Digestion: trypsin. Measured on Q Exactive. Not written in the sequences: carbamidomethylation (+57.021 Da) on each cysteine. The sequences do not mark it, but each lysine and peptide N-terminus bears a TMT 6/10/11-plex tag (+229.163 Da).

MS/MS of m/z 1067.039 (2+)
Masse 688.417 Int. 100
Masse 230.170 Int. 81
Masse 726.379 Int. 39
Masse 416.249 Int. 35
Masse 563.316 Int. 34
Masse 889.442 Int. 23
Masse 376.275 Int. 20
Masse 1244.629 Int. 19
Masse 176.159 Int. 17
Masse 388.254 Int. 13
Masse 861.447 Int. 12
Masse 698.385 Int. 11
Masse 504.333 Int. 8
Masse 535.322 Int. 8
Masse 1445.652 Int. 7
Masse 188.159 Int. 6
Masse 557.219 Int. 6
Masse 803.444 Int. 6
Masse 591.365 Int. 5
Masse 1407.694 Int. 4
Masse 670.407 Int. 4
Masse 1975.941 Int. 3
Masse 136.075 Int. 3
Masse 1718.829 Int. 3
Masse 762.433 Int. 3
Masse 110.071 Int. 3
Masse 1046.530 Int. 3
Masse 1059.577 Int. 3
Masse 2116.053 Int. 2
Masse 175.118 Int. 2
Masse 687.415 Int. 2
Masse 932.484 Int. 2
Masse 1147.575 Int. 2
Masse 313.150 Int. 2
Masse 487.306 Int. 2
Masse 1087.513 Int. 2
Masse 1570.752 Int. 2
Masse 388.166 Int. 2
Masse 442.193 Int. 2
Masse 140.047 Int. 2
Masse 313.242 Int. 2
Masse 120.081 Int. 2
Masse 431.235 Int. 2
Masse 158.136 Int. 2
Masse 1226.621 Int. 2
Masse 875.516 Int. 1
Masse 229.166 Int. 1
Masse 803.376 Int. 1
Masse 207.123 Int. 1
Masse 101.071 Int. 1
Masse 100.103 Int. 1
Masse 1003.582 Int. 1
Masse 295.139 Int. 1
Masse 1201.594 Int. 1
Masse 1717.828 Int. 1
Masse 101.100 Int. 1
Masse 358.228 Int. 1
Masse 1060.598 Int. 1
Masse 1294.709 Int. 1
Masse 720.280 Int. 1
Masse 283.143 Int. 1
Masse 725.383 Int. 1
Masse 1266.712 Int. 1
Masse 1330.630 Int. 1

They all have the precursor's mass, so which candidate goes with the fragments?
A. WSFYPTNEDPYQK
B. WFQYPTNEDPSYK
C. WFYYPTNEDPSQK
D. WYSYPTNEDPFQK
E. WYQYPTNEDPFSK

(C)

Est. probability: 0.99
Matched peaks: y1 376.275, y2 504.333, y3 591.365, y4 688.417, y5 803.444, y6 932.484, y7 1046.530, y8 1147.575, y9 1244.629, y10 1407.694, y11 1570.752, y12 1717.828, b1 416.249, b2 563.316, b3 726.379, b4 889.442, b7 1201.594, b8 1330.630, b9 1445.652, y2-NH3 487.306, y4-H2O 670.407, y9-H2O 1226.621, a1 388.254, a2 535.322, a3 698.385, a4 861.447, int PTN-H2O 295.139, int PTN 313.150, int PTNE 442.193, int PTNED 557.219, Imm-Q 101.071, Imm-F 120.081, Imm-Y 136.075, intact tag 230.170